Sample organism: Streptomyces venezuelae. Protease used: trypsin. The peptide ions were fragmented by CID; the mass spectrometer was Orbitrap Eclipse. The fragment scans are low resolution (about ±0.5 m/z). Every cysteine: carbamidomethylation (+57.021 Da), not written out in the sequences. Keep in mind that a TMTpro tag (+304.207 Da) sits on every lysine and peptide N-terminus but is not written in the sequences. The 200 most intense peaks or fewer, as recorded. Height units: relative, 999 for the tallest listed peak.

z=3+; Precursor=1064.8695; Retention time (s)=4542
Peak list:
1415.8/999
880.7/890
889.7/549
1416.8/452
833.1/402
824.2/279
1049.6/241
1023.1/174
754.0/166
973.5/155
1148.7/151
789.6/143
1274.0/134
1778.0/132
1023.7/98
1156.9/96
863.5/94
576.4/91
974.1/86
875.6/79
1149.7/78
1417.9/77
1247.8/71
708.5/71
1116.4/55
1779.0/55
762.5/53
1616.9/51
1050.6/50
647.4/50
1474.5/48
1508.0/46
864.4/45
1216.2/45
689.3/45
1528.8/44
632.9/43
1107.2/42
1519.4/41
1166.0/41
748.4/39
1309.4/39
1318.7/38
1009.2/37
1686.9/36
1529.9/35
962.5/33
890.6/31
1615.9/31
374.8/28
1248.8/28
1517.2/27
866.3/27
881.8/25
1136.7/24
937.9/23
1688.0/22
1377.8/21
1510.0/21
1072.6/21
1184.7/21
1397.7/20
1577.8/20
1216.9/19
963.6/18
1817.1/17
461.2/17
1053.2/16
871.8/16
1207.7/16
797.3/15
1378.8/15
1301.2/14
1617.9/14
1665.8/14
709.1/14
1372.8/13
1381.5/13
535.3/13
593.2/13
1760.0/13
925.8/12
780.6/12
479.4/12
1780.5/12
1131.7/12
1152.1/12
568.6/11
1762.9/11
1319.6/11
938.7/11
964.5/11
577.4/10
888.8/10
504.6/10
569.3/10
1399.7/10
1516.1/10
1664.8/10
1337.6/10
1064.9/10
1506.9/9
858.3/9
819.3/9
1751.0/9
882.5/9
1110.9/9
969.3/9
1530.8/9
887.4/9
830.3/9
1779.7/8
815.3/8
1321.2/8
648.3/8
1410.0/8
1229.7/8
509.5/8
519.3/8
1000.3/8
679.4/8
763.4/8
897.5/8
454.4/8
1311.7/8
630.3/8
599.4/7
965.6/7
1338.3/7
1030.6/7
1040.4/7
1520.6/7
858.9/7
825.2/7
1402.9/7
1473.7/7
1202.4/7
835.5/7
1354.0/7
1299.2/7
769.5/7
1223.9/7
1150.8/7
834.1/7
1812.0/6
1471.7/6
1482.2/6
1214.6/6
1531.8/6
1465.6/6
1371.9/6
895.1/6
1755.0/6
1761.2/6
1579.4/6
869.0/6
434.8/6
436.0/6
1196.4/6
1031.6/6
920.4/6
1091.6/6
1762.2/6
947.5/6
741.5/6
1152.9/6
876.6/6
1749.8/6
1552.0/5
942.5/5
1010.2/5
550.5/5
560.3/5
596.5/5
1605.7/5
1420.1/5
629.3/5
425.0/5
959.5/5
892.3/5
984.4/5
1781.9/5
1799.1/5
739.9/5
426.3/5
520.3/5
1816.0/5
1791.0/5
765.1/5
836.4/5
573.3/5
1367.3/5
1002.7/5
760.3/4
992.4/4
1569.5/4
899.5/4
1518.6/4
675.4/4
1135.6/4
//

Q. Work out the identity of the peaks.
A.
374.8	b4++
576.4	b2
577.4	b2 isotope
632.9	b9++
647.4	y6
648.3	y6 isotope
708.5	y14++
748.4	b4
754.0	b11++
762.5	y7
763.4	y7 isotope
789.6	b12++
824.2	b13-H2O++
833.1	b13++
863.5	y8
864.4	y8 isotope
880.7	b14-H2O++
889.7	b14++
962.5	y9
963.6	y9 isotope
973.5	b16++
1023.1	b17++
1049.6	y10
1050.6	y10 isotope
1072.6	b18++
1107.2	b19-H2O++
1116.4	b19++
1136.7	b8
1148.7	y11
1149.7	y11 isotope
1156.9	b20-H2O++
1166.0	b20++
1216.2	b21++
1247.8	y12
1248.8	y12 isotope
1274.0	b22++
1309.4	y26++
1318.7	y13
1319.6	y13 isotope
1377.8	b10
1378.8	b10 isotope
1415.8	y14
1416.8	y14 isotope
1474.5	b26++
1510.0	b27++
1528.8	y15
1529.9	y15 isotope
1577.8	b12
1615.9	y16
1686.9	y17
1688.0	y17 isotope
1778.0	b14
1779.0	b14 isotope

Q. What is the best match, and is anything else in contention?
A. RDGDTASEQLEASLPAVVSVTDQSGEAR
Match probability: 99%

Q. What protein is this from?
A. Electron transfer flavoprotein subunit beta (DEJ49_03490, A0A5P2CD05), residues 160 to 187; the same sequence is also encoded elsewhere (other genes: 1).

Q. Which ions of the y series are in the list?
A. y6, y7, y8, y9, y10, y11, y12, y13, y14, y15, y16, y17 and y26.

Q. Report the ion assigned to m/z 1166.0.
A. Ion b20++ is the peak at m/z 1166.0: the first 20 residues (RDGDTASEQLEASLPAVVSV), charge 2+.